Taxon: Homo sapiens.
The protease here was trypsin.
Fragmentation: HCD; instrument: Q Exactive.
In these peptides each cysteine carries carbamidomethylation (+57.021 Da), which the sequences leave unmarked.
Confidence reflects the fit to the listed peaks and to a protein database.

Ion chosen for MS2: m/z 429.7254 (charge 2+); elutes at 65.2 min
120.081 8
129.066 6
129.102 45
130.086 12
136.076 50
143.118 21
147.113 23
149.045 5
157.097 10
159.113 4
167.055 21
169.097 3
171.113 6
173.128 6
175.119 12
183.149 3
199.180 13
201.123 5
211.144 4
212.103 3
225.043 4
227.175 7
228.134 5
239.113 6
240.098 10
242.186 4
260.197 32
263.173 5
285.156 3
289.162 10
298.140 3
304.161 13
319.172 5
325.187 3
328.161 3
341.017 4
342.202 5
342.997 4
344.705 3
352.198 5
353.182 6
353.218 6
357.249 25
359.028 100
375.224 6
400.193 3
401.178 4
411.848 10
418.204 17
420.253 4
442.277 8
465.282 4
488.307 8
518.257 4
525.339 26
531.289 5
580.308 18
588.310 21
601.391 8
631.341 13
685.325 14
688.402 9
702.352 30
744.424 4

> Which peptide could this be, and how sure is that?
[Carbamyl]-LNGLENR (probable, 90%)

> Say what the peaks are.
129.102: a1; 157.097: b1; 175.119: y1; 285.156: int NGL; 289.162: y2; 328.161: b3; 400.193: y3-H2O; 401.178: y3-NH3; 418.204: y3; 531.289: y4; 588.310: y5; 685.325: y6-NH3; 702.352: y6

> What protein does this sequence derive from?
Filamin-B (FLNB, O75369), residues 949 to 955.

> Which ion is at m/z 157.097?
Ion: b1. m/z: 157.097. Corresponds to the first residue (L), charge 1+.